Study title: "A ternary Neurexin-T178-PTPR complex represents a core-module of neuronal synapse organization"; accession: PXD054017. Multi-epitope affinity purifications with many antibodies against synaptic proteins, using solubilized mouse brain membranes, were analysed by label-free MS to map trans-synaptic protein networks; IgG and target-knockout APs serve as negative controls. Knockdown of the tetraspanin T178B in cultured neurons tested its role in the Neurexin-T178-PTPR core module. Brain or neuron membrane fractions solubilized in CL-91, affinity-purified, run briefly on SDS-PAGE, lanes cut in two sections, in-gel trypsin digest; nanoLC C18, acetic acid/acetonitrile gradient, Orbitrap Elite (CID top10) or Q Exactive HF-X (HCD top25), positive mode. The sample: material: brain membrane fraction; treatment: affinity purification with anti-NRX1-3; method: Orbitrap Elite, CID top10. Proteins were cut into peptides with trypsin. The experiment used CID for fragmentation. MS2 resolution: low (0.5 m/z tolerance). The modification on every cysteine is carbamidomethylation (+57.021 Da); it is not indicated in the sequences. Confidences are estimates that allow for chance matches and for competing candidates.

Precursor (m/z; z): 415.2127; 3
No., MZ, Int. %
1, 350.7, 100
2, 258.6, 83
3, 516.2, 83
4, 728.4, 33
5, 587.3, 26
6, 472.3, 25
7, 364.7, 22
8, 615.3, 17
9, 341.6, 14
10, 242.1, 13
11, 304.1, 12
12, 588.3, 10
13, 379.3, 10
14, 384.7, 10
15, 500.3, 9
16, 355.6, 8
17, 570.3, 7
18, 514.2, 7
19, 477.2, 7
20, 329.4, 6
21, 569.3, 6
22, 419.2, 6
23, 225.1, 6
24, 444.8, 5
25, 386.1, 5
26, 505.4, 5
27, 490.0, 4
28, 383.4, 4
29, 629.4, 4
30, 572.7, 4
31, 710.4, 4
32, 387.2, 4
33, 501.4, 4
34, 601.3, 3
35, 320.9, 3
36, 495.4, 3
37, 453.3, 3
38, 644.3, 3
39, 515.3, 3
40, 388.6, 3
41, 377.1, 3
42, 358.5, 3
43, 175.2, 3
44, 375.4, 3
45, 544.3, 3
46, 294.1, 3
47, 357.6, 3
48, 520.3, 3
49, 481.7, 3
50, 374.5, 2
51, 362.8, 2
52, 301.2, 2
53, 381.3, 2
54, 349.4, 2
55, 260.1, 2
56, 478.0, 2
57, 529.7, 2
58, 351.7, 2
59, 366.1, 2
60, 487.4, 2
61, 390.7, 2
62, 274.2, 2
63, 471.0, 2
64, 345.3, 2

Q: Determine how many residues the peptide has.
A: Number of residues: 12.

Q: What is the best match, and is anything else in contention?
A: VGTKGDGIPDER
Certainty: 0.99
Not ruled out: none in contention

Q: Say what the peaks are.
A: 175.2 (y1); 258.6 (y4++); 304.1 (y2); 355.6 (b8-H2O++); 364.7 (b8++); 419.2 (y3); 516.2 (y4); 587.3 (a7); 615.3 (b7); 629.4 (y5); 728.4 (b8)

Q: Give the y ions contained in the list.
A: y1, y2, y3, y4 and y5.

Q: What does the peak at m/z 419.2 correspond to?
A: m/z 419.2 is labelled y3, which refers to the last 3 residues (DER), charge 1+.

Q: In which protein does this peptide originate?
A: Transient receptor potential cation channel subfamily V member 2 (Trpv2, Q9WTR1, Mus musculus), residues 686 to 697.

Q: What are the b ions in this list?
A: b7 and b8.